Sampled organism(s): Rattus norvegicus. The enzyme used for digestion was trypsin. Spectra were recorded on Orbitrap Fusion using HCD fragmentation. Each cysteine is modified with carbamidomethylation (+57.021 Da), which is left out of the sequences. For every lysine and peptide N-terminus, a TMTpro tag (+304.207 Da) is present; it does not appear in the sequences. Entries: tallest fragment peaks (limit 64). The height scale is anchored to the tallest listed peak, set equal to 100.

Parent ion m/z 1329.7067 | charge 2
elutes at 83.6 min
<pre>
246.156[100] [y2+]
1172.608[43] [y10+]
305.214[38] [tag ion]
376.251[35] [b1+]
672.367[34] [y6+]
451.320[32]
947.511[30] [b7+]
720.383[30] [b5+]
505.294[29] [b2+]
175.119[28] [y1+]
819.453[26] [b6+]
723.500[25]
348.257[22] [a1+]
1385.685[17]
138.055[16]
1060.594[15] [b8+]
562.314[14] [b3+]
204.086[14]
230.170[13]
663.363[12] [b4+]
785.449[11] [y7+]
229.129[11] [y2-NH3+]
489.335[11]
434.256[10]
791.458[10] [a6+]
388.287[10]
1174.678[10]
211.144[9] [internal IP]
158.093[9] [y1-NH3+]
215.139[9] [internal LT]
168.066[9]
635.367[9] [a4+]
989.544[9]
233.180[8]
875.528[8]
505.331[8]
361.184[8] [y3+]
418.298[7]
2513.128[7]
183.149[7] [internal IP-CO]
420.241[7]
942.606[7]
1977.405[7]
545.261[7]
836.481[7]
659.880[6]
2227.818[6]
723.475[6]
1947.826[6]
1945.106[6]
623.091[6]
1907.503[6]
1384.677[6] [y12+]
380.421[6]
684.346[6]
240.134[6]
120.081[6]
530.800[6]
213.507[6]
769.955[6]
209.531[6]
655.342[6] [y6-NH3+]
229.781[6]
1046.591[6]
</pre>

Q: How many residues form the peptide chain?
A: It has 22 residues.

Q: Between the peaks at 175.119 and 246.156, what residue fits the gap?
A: The gap amounts to 71.037; the matching residue is alanine (A) at residue mass 71.037.

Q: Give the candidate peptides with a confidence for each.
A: AEGTGVQLLTPDSWNIPLTDAR (99%)

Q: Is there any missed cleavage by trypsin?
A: No site was missed.

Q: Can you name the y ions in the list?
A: y1, y2, y3, y6, y7, y10 and y12.

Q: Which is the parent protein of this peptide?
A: Sine oculis-binding protein homolog (Sobp, A7XYI6), residues 287 to 308; the same sequence is also encoded elsewhere (other genes: 1).

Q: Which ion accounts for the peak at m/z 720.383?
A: The peak at m/z 720.383 is the ion b5+, which here means the first 5 residues (AEGTG), charge 1+.